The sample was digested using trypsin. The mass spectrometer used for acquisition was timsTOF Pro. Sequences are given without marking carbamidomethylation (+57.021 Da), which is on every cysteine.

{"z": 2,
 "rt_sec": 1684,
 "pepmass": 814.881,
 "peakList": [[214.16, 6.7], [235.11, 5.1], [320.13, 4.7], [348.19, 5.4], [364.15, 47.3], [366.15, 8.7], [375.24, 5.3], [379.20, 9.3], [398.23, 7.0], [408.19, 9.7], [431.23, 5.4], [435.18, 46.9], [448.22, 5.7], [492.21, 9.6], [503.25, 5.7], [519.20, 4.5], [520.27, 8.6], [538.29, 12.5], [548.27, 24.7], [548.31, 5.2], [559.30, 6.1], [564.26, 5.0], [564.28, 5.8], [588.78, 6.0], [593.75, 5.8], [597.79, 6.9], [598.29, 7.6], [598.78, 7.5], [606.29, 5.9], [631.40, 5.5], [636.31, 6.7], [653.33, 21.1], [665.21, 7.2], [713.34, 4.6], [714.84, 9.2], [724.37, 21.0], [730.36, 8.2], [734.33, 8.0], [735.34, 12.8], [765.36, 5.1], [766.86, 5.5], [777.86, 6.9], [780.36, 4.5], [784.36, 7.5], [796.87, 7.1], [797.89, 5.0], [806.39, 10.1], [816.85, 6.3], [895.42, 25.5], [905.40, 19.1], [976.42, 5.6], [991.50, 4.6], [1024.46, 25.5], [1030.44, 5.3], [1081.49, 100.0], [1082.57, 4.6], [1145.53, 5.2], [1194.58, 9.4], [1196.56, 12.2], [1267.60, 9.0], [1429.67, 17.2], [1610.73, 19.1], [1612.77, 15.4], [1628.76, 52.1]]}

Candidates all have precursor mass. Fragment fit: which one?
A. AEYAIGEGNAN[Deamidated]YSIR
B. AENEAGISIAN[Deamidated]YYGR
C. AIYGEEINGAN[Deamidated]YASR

A, sequence AEYAIGEGNAN[Deamidated]YSIR. Matched b and y ions: 17 for A, 1 for B and 1 for C.

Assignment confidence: very strong
Ions assigned: y3 +SIR at 375.24 | y4 +Y at 538.29 | y5 +N[Deamidated] at 653.33 | y6 +A at 724.37 | y8 +GN at 895.42 | y8^2 at 448.22 | y9 +E at 1024.46 | y10 +G at 1081.49 | y11 +I at 1194.58 | y11^2 at 597.79 | y13^2 +YA at 714.84 | b3 +AEY at 364.15 | b4 +A at 435.18 | b5 +I at 548.27 | b7 +GE at 734.33 | b9 +GN at 905.40 | b10 +A at 976.42 | y11-H2O^2 at 588.78 | internal-YA at 235.11 | internal-YAI at 348.19 | y11^2 13C at 598.29